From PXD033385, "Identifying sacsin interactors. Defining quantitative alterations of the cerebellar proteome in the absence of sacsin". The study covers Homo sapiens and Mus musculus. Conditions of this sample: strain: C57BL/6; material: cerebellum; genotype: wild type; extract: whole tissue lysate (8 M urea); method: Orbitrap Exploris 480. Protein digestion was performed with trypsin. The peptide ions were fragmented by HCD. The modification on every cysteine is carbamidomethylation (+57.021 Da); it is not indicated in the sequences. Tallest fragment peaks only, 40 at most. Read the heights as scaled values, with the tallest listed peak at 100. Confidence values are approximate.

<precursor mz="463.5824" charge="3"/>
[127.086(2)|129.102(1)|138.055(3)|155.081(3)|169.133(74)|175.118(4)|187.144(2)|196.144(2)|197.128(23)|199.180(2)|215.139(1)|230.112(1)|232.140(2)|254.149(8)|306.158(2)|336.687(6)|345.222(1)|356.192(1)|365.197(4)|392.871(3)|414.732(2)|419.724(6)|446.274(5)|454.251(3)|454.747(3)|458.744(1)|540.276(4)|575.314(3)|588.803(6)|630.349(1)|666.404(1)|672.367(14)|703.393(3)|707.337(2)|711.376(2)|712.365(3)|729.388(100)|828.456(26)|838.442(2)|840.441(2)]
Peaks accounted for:
- b7, 828.456
- y1-H2O, 129.102
- a2, 199.180
Hits:
* IITQMLQYHNK (prob. 0.45)
Measured neutral mass: 1387.725 Da